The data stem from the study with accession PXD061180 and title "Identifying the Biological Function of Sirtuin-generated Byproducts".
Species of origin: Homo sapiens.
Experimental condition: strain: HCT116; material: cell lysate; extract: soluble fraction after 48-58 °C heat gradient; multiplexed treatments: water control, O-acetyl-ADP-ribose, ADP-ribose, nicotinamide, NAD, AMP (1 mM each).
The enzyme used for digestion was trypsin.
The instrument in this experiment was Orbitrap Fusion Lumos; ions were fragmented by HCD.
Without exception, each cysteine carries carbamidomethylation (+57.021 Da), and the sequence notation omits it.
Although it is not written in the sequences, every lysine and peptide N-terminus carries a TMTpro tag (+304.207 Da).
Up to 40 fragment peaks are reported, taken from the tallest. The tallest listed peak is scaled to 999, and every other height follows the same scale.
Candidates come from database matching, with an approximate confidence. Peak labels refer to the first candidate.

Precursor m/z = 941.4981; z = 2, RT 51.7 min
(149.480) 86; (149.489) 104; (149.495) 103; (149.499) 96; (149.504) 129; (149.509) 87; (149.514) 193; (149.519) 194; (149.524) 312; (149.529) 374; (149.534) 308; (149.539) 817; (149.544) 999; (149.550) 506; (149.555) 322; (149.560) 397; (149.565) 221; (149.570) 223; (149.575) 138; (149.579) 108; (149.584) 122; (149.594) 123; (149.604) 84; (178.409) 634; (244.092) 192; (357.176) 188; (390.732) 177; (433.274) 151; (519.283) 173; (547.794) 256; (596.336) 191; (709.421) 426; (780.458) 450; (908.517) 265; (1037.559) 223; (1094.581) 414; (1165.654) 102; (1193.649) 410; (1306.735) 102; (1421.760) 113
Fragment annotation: {"b(1)+ +Q": 433.274, "b(2)+ +Y": 596.336, "b(3)+ +L": 709.421, "b(4)+ +A": 780.458, "b(5)+ +Q": 908.517, "b(6)+ +E": 1037.559, "b(7)+ +G": 1094.581, "b(8)+ +V": 1193.649, "b(9)+ +I": 1306.735, "b(10)+ +D": 1421.760, "a(8)+": 1165.654, "int IDQ": 357.176}
Top hit: QYLAQEGVIDQISN - 0.99
Modified residues: only the fixed ones
Formula: C76[13C]7H133N19[15N]2O28
Calculated monoisotopic mass: 1880.9804 Da
From protein: 26S proteasome non-ATPase regulatory subunit 5 (PSMD5, Q16401)
Residues: 242-255
Cleavage: one end was not made by the enzyme
Order taken from the database: Q11-N14